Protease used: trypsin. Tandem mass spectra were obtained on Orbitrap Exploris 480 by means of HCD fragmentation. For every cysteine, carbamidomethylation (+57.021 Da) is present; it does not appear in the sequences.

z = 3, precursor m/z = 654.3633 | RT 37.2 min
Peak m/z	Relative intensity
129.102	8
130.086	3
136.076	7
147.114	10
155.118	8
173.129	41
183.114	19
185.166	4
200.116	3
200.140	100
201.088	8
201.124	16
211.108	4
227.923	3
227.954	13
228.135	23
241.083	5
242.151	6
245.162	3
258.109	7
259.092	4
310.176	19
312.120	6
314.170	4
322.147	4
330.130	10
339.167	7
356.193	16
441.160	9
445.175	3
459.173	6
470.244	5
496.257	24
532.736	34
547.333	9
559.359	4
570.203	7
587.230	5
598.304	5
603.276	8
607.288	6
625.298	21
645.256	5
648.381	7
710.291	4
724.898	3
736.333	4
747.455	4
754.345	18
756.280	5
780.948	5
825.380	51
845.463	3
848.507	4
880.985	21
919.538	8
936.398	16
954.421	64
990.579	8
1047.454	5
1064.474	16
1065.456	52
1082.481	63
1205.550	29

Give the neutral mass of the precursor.
1960.068 Da, the result of (m/z minus 1.00728) times 3.

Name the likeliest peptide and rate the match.
TVAELEAEKAATVTPFRK
Conf.: almost certain

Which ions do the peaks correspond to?
y1-H2O	129.102
y1-NH3	130.086
y1	147.114
a2	173.129
b2-H2O	183.114
b2	201.124
y4	547.333
y5	648.381
y6	747.455
y14²⁺	780.948
y15²⁺	845.463
y7	848.507
y16²⁺	880.985
y8	919.538
y9	990.579
Apparently also in the isolation window: NLQEAEEWYK (2+), giving b2 228.135, y2 310.176, b3 356.193, y3 496.257, y4 625.298, y5 754.345, y6 825.380, y7 954.421, y8 1082.481